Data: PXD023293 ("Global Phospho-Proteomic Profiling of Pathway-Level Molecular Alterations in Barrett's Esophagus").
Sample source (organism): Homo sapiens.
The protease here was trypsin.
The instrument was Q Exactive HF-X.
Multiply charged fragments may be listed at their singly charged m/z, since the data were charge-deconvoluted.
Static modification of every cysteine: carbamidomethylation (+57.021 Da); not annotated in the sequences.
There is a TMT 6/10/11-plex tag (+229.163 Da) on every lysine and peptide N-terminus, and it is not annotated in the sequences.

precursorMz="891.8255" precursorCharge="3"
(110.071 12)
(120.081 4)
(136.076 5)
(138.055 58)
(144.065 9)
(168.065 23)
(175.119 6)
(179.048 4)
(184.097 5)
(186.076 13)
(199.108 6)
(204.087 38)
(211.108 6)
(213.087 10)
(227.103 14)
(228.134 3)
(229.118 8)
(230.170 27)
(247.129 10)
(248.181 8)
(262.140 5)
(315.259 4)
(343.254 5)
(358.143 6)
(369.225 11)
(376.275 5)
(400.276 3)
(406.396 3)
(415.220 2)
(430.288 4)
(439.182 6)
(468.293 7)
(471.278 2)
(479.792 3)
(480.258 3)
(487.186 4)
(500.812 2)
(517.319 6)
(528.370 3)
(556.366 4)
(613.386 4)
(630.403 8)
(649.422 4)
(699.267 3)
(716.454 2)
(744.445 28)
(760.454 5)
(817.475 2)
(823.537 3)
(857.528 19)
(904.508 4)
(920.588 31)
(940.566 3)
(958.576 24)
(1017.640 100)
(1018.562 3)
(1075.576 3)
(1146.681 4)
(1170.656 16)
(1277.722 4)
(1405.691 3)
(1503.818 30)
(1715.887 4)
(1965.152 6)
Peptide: LSSLNLTPDPEMEPPPKPPR
How sure: 0.99
Other candidates: nothing close
Modified residues: only the fixed ones | Share of listed intensity explained: 59% | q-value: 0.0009 | Source protein: [F-actin]-monooxygenase MICAL1 (MICAL1, Q8TDZ2) | Residues: 816-835 | Neutral mass: 2672.455 Da | Residues the ladder does not order: P8-D9, P10-E11, P16-K17
What each peak is: 175.12 = y1, 199.11 = TP internal, 213.09 = PD internal, 227.10 = PE internal, 228.13 = LN internal, 230.17 = cleaved tag, 315.26 = a1, 343.25 = b1, 358.14 = PEM internal, 369.23 = y3, 430.29 = b2, 439.18 = PDPE internal, 487.19 = PEME internal, 500.81 = y7-NH3 2+, 517.32 = b3, 630.40 = b4, 649.42 = PPPK internal, 699.27 = PDPEME internal, 716.45 = a5, 744.45 = b5, 823.54 = y5, 857.53 = b6, 920.59 = y6, 940.57 = b7-H2O, 958.58 = b7, 1017.64 = y7, 1146.68 = y8, 1170.66 = b9, 1277.72 = y9, 1503.82 = y11, 1715.89 = y13